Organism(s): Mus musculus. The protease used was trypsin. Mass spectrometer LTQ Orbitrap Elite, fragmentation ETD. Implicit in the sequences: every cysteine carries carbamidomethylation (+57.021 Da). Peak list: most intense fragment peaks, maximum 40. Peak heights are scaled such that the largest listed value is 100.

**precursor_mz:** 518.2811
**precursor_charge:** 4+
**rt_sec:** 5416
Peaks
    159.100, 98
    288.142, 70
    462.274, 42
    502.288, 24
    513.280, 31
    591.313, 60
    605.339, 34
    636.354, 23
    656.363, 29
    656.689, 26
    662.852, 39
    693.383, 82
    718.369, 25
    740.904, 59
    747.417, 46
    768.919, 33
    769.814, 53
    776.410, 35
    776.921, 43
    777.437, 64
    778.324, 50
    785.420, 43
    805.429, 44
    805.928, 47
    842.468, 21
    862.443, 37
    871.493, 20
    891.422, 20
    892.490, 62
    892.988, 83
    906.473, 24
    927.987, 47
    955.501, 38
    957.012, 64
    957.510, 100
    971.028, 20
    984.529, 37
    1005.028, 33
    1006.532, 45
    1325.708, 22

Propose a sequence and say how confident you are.
SLLMERDALKPNSPLTER
Assignment confidence: secure, 99%

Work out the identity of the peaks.
z(1) (159.100); z(2) (288.142); c(4) (462.274); z(9)++ (513.280); c(5) (591.313); z(11)++ (605.339); c(11)++ (636.354); z(12)++ (662.852); c(12)++ (693.383); z(13)++ (740.904); c(6) (747.417); c(14)++ (785.420); z(14)++ (805.429); z(14)++ iso1 (805.928); c(7) (862.443); c(16)++ (892.490); c(16)++ iso1 (892.988); c(17)++ (957.012); c(17)++ iso1 (957.510); z(12)+H (1325.708)

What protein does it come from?
Tetratricopeptide repeat protein 38 (Ttc38, A3KMP2), residues 436 to 453.